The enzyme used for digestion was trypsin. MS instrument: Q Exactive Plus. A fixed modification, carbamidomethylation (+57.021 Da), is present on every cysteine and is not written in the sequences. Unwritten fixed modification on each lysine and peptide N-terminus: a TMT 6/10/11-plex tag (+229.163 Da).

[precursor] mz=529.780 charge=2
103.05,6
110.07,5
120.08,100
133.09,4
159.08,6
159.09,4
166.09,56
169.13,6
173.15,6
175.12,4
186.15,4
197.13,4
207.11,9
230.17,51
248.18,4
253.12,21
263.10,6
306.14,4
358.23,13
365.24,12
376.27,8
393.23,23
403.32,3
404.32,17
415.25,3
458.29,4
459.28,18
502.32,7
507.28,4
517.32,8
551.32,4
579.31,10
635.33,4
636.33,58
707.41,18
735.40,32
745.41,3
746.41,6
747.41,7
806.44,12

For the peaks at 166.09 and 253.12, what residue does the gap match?
The difference is 87.03, which corresponds to serine (S), residue mass 87.03.

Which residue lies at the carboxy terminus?
Phenylalanine, i.e. F.

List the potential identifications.
YWGVASF
P(correct): 99%

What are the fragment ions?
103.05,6 ?
110.07,5 ?
120.08,100 immonium F
133.09,4 ?
159.08,6 internal AS
159.09,4 immonium W
166.09,56 y(1)
169.13,6 ?
173.15,6 ?
175.12,4 ?
186.15,4 ?
197.13,4 ?
207.11,9 ?
230.17,51 tag ion
248.18,4 ?
253.12,21 y(2)
263.10,6 ?
306.14,4 y(3)-H2O
358.23,13 ?
365.24,12 a(1)
376.27,8 ?
393.23,23 b(1)
403.32,3 ?
404.32,17 ?
415.25,3 ?
458.29,4 ?
459.28,18 ?
502.32,7 ?
507.28,4 ?
517.32,8 ?
551.32,4 a(2)
579.31,10 b(2)
635.33,4 ?
636.33,58 b(3)
707.41,18 a(4)
735.40,32 b(4)
745.41,3 ?
746.41,6 ?
747.41,7 ?
806.44,12 b(5)

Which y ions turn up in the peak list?
y1 and y2.

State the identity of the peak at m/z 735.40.
m/z 735.40: b(4), the first 4 residues (YWGV), charge 1+.